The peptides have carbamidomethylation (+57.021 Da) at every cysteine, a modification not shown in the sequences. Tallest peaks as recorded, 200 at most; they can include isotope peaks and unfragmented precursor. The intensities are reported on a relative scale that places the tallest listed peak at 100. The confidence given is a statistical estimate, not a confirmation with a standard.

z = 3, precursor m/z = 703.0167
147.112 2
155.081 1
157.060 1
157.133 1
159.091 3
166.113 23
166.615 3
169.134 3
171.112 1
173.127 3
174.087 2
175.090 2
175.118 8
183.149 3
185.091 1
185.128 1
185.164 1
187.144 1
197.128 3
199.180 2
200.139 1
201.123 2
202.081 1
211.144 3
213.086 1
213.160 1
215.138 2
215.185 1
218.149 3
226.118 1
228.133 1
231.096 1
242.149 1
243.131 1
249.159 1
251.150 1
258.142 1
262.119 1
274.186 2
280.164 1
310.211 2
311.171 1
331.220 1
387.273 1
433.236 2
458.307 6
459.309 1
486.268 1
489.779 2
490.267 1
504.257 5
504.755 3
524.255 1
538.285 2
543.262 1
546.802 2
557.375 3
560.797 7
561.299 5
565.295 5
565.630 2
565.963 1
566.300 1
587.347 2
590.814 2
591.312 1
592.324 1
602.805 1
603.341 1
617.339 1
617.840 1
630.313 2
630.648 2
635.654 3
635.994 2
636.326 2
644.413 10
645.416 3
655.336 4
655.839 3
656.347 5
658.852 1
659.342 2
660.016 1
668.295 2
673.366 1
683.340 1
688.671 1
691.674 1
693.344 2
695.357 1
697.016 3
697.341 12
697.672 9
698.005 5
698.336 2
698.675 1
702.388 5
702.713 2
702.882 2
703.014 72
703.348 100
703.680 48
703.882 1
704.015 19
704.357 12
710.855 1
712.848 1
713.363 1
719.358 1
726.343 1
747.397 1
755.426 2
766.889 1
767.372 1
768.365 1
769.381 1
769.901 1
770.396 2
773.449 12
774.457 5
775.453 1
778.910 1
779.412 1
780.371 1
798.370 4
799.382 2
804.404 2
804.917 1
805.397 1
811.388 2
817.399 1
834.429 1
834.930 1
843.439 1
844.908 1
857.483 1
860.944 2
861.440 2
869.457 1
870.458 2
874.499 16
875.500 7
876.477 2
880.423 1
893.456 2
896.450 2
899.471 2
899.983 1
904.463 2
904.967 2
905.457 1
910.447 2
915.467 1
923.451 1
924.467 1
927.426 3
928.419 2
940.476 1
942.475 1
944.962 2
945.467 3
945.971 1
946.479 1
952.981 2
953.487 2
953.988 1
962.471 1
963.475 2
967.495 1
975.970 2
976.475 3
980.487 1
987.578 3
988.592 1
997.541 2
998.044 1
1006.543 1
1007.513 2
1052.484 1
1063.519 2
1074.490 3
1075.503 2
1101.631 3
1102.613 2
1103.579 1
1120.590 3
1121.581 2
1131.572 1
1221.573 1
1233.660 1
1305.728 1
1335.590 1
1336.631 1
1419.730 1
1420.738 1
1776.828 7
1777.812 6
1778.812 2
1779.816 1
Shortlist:
1. NSPDRIDEFFNVLNDRR, almost certain
PTMs: none
Chemical formula: C90H139N29O30
Error: +1.9 ppm
Backbone bonds with an ion: 11 of 16
Taxon: Nasonia vitripennis
Annotation: 166.11 -> y2^2, 166.62 -> y2^2 isotope, 174.09 -> a2, 175.12 -> y1, 202.08 -> b2, 331.22 -> y2, 543.26 -> y4-NH3, 590.81 -> y9^2, 591.31 -> y9^2 isotope, 635.99 -> y15^3, 636.33 -> y15^3 isotope, 655.34 -> y10^2, 655.84 -> y10^2 isotope, 656.35 -> y5-NH3, 668.30 -> b11^2, 673.37 -> y5, 683.34 -> b6, 697.02 -> precursor-H2O^3, 697.34 -> precursor-NH3^3, 697.67 -> precursor-NH3^3 isotope, 698.01 -> precursor-NH3^3 2nd isotope, 698.34 -> precursor-NH3^3 3rd isotope, 703.01 -> precursor^3, 703.35 -> precursor^3 isotope, 703.68 -> precursor^3 2nd isotope, 704.02 -> precursor^3 3rd isotope, 712.85 -> y11^2, 726.34 -> PDRIDE internal, 755.43 -> y6-NH3, 769.38 -> y12^2, 780.37 -> b7-H2O, 798.37 -> b7, 869.46 -> y7-NH3, 896.45 -> y14-NH3^2, 927.43 -> b8, 944.96 -> y15-NH3^2, 945.47 -> y15-NH3^2 isotope, 945.97 -> y15-NH3^2 2nd isotope, 946.48 -> y15-NH3^2 3rd isotope, 1074.49 -> b9, 1221.57 -> b10, 1335.59 -> b11, 1776.83 -> b15
Further peaks fit a co-eluting peptide: LPVIQHNGFNLTESVAIVR, charge 3, m/z 703.06; its peaks: 211.14 -> b2, 274.19 -> y2, 310.21 -> b3, 387.27 -> y3, 458.31 -> y4, 557.38 -> y5, 773.45 -> y7, 874.50 -> y8, 987.58 -> y9, 1006.54 -> b9, 1101.63 -> y10, 1120.59 -> b10

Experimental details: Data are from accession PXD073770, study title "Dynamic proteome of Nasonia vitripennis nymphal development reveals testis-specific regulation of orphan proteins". The sample is from Nasonia vitripennis. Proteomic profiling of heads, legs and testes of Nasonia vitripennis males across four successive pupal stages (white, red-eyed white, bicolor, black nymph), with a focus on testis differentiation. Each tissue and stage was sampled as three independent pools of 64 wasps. Digested with trypsin. Mass spectrometer used: Q Exactive HF.